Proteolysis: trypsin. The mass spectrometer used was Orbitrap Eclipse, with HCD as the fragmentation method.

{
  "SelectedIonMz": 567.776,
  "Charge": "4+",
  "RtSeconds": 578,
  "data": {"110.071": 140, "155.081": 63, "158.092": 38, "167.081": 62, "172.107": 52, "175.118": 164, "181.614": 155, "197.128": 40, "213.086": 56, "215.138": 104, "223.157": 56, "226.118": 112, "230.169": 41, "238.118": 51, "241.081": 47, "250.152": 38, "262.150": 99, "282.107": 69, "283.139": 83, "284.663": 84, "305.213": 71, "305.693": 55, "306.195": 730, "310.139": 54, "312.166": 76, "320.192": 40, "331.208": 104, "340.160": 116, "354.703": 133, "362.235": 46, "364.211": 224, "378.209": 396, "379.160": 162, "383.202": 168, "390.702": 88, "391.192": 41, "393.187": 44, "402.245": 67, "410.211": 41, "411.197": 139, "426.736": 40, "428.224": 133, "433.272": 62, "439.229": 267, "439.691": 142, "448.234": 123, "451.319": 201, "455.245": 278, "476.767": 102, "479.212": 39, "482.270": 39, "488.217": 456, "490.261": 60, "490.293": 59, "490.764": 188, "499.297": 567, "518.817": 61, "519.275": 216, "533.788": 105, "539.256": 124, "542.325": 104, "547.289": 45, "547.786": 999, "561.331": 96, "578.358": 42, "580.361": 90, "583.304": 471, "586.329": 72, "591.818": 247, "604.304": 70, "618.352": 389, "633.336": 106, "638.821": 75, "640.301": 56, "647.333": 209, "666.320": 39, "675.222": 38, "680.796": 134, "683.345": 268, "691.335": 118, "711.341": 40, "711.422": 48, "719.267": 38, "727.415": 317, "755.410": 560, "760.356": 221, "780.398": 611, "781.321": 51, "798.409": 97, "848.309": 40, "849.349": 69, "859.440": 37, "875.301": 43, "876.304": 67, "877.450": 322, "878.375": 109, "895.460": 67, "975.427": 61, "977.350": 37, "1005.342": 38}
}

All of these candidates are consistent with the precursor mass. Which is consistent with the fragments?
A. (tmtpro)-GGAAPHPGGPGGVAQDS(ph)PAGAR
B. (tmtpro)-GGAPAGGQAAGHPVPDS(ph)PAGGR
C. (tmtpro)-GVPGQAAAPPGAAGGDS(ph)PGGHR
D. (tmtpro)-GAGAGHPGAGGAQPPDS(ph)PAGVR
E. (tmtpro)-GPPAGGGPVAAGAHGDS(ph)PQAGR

Best fit: D
Totals of matched b and y ions: 4 for A, 3 for B, 2 for C, 24 for D and 2 for E.

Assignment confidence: 99%
Peaks accounted for:
m/z 175.118: y1
m/z 331.208: y3
m/z 402.245: y4
m/z 499.297: y5
m/z 250.152: y5^2+
m/z 781.321: y7
m/z 878.375: y8
m/z 439.691: y8^2+
m/z 975.427: y9
m/z 488.217: y9^2+
m/z 362.235: b1
m/z 433.272: b2
m/z 490.293: b3
m/z 561.331: b4
m/z 618.352: b5
m/z 755.410: b6
m/z 378.209: b6^2+
m/z 426.736: b7^2+
m/z 455.245: b8^2+
m/z 490.764: b9^2+
m/z 519.275: b10^2+
m/z 547.786: b11^2+
m/z 583.304: b12^2+
m/z 647.333: b13^2+
m/z 158.092: y1-NH3
m/z 482.270: y5-NH3
m/z 284.663: y6-H3PO4^2+
m/z 683.345: y7-H3PO4
m/z 780.398: y8-H3PO4
m/z 390.702: y8-H3PO4^2+
m/z 877.450: y9-H3PO4
m/z 439.229: y9-H3PO4^2+
m/z 479.212: y9-H2O^2+
m/z 638.821: b13-NH3^2+
m/z 727.415: a6
m/z 155.081: PG internal
m/z 213.086: PD internal
m/z 226.118: QP internal
m/z 283.139: PGAG internal
m/z 310.139: PPD internal
m/z 340.160: PGAGG internal
m/z 411.197: PGAGGA internal
m/z 110.071: immonium H
m/z 305.213: cleaved tag